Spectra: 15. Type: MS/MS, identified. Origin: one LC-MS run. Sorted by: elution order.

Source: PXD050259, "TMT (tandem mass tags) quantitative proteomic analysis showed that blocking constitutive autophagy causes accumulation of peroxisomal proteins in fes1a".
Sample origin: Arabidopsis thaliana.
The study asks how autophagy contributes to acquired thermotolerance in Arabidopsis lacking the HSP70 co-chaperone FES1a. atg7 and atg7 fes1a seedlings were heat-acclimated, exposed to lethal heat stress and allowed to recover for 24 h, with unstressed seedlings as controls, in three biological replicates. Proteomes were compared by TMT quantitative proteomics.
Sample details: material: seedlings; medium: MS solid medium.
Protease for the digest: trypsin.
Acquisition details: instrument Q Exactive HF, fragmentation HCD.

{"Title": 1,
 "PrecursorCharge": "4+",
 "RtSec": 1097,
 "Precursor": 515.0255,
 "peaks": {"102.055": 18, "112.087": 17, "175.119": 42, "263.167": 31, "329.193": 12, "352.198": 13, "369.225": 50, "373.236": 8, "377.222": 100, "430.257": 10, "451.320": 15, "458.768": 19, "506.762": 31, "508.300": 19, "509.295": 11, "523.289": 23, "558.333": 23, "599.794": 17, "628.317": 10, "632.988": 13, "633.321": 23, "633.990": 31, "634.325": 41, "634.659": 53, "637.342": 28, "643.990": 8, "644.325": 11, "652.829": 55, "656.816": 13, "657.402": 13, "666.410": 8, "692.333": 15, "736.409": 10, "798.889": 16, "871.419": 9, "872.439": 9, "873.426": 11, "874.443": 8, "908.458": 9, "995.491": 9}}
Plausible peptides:
1) [+304.2071]-RGGVANGESGDVERPPR 99%
PTMs: a TMTpro tag on the N-terminus
Chemical formula: C78[13C]7H142N28[15N]2O29
Share of listed intensity explained: 68%
Bond coverage: 10 of 16
Marked peaks: immonium E 102.06; immonium R-NH3 112.09; y1 175.12; y4^2+ 263.17; y3-NH3 352.20; y3 369.23; b5^2+ 373.24; y6^2+ 377.22; b6^2+ 430.26; b7^2+ 458.77; y9^2+ 506.76; y4-NH3 508.30; b8^2+ 523.29; b3-NH3 558.33; y11^2+ 599.79; y5-NH3 637.34; b11^2+ 652.83; y12^2+ 656.82; b4-NH3 657.40; y13^2+ 692.33; y6-NH3 736.41; y16^2+ 798.89; y8-NH3 908.46; y9-NH3 995.49

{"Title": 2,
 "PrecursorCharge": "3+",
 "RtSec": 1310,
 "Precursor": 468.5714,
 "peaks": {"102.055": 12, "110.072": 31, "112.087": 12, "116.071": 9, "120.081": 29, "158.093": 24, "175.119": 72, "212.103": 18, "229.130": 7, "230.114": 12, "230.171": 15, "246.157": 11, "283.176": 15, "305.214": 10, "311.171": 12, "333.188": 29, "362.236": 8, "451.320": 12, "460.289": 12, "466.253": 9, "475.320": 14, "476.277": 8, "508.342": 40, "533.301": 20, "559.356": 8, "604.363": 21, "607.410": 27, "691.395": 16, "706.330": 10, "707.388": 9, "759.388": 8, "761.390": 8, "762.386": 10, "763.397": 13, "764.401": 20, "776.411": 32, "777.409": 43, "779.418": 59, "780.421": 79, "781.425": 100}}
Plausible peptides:
1) [+304.2071]-NGGFEEGPHR 90%
PTMs: a TMTpro tag on the N-terminus
Chemical formula: C54[13C]7H91N17[15N]2O19
Share of listed intensity explained: 26%
Bond coverage: 4 of 9
Marked peaks: immonium E 102.06; immonium H 110.07; immonium R-NH3 112.09; immonium F 120.08; y1-NH3 158.09; y1 175.12; intact tag 305.21; y4 466.25; b2 476.28; b3 533.30; y6-H2O 706.33

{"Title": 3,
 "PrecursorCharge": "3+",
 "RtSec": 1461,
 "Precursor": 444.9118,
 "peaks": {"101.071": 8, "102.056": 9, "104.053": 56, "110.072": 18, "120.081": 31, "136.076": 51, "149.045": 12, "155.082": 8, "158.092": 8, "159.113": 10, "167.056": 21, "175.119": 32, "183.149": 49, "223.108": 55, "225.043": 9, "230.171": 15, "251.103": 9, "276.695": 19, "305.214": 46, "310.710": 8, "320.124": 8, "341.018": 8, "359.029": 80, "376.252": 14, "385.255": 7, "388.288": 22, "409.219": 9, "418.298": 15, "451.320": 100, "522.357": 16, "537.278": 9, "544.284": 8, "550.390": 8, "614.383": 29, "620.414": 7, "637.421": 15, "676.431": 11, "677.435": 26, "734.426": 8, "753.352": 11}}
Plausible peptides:
1) [+304.2071]-LQNEGNTPR 90%
PTMs: a TMTpro tag on the N-terminus
Chemical formula: C49[13C]7H94N16[15N]2O19
Share of listed intensity explained: 14%
Bond coverage: 3 of 8
Marked peaks: immonium Q 101.07; immonium E 102.06; y1-NH3 158.09; y1 175.12; intact tag 305.21; b1 418.30; y5 544.28

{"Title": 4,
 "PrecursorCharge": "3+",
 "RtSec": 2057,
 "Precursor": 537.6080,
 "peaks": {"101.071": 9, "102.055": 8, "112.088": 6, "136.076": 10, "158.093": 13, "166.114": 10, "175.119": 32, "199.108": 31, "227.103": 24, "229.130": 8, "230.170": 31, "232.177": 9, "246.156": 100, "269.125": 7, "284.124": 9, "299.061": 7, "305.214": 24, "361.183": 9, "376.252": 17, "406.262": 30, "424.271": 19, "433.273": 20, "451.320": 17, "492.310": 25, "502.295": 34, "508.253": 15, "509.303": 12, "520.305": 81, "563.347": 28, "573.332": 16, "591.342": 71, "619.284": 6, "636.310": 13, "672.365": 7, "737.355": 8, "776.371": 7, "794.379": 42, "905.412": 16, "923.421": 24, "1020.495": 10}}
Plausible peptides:
1) [+304.2071]-AGSAPEGTQFDAR 99%
PTMs: a TMTpro tag on the N-terminus
Chemical formula: C62[13C]7H108N18[15N]2O24
Share of listed intensity explained: 80%
Bond coverage: 12 of 12
Marked peaks: immonium Q 101.07; immonium E 102.06; immonium R-NH3 112.09; y1-NH3 158.09; y1 175.12; internal PE-CO 199.11; internal PE 227.10; y2-NH3 229.13; y2 246.16; internal PEG 284.12; intact tag 305.21; y3 361.18; b1 376.25; b2 433.27; a3 492.31; b3-H2O 502.30; y4 508.25; b3 520.31; a4 563.35; b4-H2O 573.33; b4 591.34; y5-NH3 619.28; y5 636.31; y6 737.36; y7-H2O 776.37; y7 794.38; y8-H2O 905.41; y8 923.42

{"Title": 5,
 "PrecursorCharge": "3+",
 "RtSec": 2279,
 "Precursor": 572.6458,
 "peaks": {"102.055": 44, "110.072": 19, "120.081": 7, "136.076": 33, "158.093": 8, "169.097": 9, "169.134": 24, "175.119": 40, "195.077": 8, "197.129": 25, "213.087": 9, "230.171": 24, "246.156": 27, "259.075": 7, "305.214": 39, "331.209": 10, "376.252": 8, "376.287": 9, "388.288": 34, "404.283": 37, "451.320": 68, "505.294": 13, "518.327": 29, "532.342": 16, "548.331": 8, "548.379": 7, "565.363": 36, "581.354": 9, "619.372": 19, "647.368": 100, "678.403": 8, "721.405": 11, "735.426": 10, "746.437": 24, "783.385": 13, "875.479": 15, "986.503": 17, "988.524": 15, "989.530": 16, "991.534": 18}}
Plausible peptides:
1) [+304.2071]-VNEVEEM[+15.9949]NK[+304.2071] 90%
PTMs: a TMTpro tag on the N-terminus, oxidation on M7 and a TMTpro tag on K9
Chemical formula: C60[13C]14H124N14[15N]4O25S
Share of listed intensity explained: 51%
Bond coverage: 7 of 8
Marked peaks: immonium E 102.06; intact tag 305.21; a1 376.29; b1 404.28; y1 451.32; b2 518.33; y2-NH3 548.33; y2 565.36; a3 619.37; b3 647.37; b4 746.44; b5 875.48; b6-H2O 986.50
Probable second peptide in the scan: [+304.2071]-AEYDEAGPGIVHR, 3+, precursor 573.30. Ions: y1 175.12; b2 505.29; y5 581.35; y6 678.40; y7 735.43; b4 783.39

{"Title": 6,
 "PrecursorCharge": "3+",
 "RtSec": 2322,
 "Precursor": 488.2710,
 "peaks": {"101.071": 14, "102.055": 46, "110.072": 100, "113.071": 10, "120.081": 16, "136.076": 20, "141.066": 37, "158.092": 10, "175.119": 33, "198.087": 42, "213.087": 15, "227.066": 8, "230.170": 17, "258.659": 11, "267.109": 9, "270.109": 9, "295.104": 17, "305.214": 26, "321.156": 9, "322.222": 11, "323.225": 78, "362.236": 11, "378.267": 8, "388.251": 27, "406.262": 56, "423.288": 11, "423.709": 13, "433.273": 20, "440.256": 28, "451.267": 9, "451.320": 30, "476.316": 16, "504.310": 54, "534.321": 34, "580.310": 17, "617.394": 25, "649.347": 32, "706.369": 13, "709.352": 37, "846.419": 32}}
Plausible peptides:
1) [+304.2071]-AGAIHEEIYR 98%
PTMs: a TMTpro tag on the N-terminus
Chemical formula: C59[13C]7H104N16[15N]2O19
Share of listed intensity explained: 46%
Bond coverage: 7 of 9
Marked peaks: immonium E 102.06; immonium H 110.07; immonium Y 136.08; y1-NH3 158.09; y1 175.12; intact tag 305.21; y2-NH3 321.16; y6^2+ 423.71; b2 433.27; y3 451.27; a3 476.32; b3 504.31; y4 580.31; b4 617.39; y5 709.35; y6 846.42

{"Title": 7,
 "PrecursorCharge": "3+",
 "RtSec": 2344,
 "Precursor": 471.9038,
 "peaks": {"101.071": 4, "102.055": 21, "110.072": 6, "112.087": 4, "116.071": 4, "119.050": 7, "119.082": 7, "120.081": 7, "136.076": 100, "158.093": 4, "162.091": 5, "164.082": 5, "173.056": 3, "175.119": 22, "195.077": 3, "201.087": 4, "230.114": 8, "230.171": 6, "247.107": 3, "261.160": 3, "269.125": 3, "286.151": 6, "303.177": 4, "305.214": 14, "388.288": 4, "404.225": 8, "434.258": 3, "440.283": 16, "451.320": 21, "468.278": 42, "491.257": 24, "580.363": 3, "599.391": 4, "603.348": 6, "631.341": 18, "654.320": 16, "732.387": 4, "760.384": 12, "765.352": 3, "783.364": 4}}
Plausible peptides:
1) [+304.2071]-YYEYSTQR 99%
PTMs: a TMTpro tag on the N-terminus
Chemical formula: C58[13C]7H93N13[15N]2O20
Share of listed intensity explained: 77%
Bond coverage: 7 of 7
Marked peaks: immonium Q 101.07; immonium E 102.06; immonium R-NH3 112.09; immonium Y 136.08; y1-NH3 158.09; y1 175.12; internal TQ 230.11; y2-NH3 286.15; y2 303.18; intact tag 305.21; y3 404.23; a1 440.28; b1 468.28; y4 491.26; a2 603.35; b2 631.34; y5 654.32; a3 732.39; b3 760.38; y6-H2O 765.35; y6 783.36

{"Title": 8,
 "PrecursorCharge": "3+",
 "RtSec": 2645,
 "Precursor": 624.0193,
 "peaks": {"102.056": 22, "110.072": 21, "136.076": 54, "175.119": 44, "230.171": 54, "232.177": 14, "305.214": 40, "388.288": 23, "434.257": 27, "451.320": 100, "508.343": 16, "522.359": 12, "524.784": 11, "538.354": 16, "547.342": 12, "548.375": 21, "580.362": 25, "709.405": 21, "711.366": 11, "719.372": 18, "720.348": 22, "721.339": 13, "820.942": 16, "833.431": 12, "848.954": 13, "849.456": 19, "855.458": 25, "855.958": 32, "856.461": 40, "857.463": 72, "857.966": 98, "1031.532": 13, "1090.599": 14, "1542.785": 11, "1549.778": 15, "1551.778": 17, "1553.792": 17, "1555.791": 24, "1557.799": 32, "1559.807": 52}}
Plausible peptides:
1) [+304.2071]-EITRDEIEEK[+304.2071] 99%
PTMs: a TMTpro tag on the N-terminus and a TMTpro tag on K10
Chemical formula: C68[13C]14H138N16[15N]4O28
Share of listed intensity explained: 24%
Bond coverage: 6 of 9
Marked peaks: immonium E 102.06; intact tag 305.21; b1 434.26; y1 451.32; b6^2+ 524.78; b2 547.34; y2 580.36; y3 709.41; b6-NH3 1031.53

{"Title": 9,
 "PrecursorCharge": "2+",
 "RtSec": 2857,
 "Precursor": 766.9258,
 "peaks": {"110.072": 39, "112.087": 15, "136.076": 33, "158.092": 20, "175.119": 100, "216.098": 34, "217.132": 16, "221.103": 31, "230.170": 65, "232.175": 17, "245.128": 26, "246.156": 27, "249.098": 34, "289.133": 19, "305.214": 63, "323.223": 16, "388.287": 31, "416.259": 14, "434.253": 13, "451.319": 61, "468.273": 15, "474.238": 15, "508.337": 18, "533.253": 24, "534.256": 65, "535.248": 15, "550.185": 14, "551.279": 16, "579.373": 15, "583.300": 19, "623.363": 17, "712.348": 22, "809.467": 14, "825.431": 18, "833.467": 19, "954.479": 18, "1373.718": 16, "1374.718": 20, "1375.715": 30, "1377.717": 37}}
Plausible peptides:
1) [+304.2071]-YDEIEQK[+304.2071] 99%
PTMs: a TMTpro tag on the N-terminus and a TMTpro tag on K7
Chemical formula: C56[13C]14H111N11[15N]4O22
Share of listed intensity explained: 24%
Bond coverage: 6 of 6
Marked peaks: immonium Y 136.08; intact tag 305.21; y1 451.32; b1 468.27; y2 579.37; b2 583.30; b3 712.35; b4 825.43; b5 954.48

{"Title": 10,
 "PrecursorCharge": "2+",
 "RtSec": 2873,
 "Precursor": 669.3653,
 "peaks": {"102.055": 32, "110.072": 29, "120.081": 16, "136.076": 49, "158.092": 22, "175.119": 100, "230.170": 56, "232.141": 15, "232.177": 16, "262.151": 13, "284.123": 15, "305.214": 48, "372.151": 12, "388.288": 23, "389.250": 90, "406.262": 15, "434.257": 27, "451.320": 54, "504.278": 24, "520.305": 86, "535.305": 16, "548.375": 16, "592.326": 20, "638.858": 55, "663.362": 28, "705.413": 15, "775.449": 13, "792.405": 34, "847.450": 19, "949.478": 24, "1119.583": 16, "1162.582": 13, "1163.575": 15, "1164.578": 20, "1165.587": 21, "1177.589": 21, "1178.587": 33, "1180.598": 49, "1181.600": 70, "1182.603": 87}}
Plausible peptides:
1) [+304.2071]-GETLEDTIR 99%
PTMs: a TMTpro tag on the N-terminus
Chemical formula: C50[13C]7H97N13[15N]2O21
Share of listed intensity explained: 30%
Bond coverage: 6 of 8
Marked peaks: immonium E 102.06; y1-NH3 158.09; y1 175.12; intact tag 305.21; y3 389.25; y4 504.28; b3 592.33; b4 705.41; y7 847.45; b6 949.48

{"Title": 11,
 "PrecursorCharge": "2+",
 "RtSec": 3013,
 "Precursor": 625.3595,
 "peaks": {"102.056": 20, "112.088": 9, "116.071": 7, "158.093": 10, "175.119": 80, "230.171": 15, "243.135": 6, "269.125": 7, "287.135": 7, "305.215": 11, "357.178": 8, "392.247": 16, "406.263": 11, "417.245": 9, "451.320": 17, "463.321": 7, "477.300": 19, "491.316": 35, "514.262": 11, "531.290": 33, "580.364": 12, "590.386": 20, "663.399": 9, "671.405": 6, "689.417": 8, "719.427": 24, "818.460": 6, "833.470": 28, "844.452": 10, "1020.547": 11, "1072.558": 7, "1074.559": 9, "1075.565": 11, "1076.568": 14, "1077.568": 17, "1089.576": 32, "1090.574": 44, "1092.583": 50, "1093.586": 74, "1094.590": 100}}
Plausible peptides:
1) [+304.2071]-TALENLER 99%
PTMs: a TMTpro tag on the N-terminus
Chemical formula: C47[13C]7H93N13[15N]2O18
Share of listed intensity explained: 37%
Bond coverage: 6 of 7
Marked peaks: immonium E 102.06; immonium R-NH3 112.09; y1-NH3 158.09; y1 175.12; y2-NH3 287.14; intact tag 305.22; internal LEN 357.18; b1 406.26; y3 417.25; b2 477.30; y4-NH3 514.26; y4 531.29; b3 590.39; b4 719.43; b5 833.47; y7 844.45

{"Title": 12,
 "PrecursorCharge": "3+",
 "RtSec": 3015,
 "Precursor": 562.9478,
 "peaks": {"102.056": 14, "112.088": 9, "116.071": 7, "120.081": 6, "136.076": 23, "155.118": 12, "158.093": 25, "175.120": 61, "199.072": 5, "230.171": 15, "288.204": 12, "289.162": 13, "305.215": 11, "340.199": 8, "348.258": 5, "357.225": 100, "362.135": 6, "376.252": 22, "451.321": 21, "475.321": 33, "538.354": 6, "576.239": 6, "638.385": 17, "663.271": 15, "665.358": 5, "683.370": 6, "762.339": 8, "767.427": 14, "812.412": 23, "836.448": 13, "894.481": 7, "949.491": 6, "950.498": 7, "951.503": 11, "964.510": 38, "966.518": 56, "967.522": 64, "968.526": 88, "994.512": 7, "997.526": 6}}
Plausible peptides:
1) [+304.2071]-FSGSEIVSGDDNR 99%
PTMs: a TMTpro tag on the N-terminus
Chemical formula: C64[13C]7H112N18[15N]2O27
Share of listed intensity explained: 25%
Bond coverage: 7 of 12
Marked peaks: immonium E 102.06; immonium R-NH3 112.09; immonium F 120.08; y1-NH3 158.09; y1 175.12; y2 289.16; intact tag 305.22; y5 576.24; y6 663.27; b4-H2O 665.36; b4 683.37; y7 762.34; b5 812.41

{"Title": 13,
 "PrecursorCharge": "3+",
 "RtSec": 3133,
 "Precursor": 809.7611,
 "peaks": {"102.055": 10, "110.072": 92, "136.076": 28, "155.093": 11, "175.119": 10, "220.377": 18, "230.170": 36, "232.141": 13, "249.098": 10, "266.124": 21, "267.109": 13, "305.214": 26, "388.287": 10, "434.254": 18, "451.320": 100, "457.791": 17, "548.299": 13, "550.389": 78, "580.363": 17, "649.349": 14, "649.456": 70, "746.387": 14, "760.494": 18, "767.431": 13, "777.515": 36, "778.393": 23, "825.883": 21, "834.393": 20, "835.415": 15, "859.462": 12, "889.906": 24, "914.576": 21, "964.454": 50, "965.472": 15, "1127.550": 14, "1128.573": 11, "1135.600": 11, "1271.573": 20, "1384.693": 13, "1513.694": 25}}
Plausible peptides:
1) [+304.2071]-ENTEGEYSGLEHQVVK[+304.2071] 99%
PTMs: a TMTpro tag on the N-terminus and a TMTpro tag on K16
Chemical formula: C93[13C]14H169N23[15N]4O36
Share of listed intensity explained: 76%
Bond coverage: 12 of 15
Marked peaks: immonium E 102.06; immonium H 110.07; immonium Y 136.08; internal EH-H2O 249.10; internal HQ 266.12; internal EH 267.11; intact tag 305.21; b1 434.25; y1 451.32; y5^2+ 457.79; b2 548.30; y2 550.39; b3 649.35; y3 649.46; y4-NH3 760.49; y4 777.52; b4 778.39; b12^2+ 825.88; b5 835.42; b13^2+ 889.91; y5 914.58; b6 964.45; b9 1271.57; b11 1513.69

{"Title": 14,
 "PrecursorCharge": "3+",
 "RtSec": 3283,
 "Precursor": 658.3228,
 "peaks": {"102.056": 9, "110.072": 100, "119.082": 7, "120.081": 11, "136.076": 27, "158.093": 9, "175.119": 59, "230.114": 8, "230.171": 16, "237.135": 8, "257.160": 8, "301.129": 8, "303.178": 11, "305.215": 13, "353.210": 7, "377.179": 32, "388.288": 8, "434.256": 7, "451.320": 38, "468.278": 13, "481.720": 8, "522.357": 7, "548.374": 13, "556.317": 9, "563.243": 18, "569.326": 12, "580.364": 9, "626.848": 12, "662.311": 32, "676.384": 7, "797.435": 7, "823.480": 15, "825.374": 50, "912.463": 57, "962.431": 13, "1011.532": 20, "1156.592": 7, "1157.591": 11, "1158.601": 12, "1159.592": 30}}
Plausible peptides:
1) [+304.2071]-YTIDDVHYVADSDR 99%
PTMs: a TMTpro tag on the N-terminus
Chemical formula: C80[13C]7H130N20[15N]2O30
Share of listed intensity explained: 65%
Bond coverage: 10 of 13
Marked peaks: immonium H 110.07; immonium Y 136.08; y1-NH3 158.09; y1 175.12; internal VH 237.14; internal HY 301.13; intact tag 305.22; y3 377.18; b1 468.28; y8^2+ 481.72; y5 563.24; b2 569.33; y6 662.31; b4 797.44; y7 825.37; b5 912.46; y8 962.43; b6 1011.53

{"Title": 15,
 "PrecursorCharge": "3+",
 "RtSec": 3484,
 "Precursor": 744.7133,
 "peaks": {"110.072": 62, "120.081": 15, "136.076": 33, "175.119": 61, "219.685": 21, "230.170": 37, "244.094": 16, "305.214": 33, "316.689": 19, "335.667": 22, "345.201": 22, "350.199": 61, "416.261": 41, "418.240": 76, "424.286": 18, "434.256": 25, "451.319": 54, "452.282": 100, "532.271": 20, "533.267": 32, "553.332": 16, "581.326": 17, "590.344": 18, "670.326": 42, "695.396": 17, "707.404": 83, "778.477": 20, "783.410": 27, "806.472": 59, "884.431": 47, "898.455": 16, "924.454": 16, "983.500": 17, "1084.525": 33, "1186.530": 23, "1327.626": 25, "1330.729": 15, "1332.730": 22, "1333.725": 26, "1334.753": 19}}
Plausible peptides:
1) [+304.2071]-FPTGVVNEGEDIHDGSVR 99%
PTMs: a TMTpro tag on the N-terminus
Chemical formula: C90[13C]7H151N25[15N]2O33
Share of listed intensity explained: 50%
Bond coverage: 8 of 17
Marked peaks: immonium H 110.07; immonium F 120.08; y1 175.12; internal NE 244.09; intact tag 305.21; y6^2+ 335.67; y4 418.24; a1 424.29; b1 452.28; y5 533.27; y6 670.33; b4 707.40; a5 778.48; y7 783.41; b5 806.47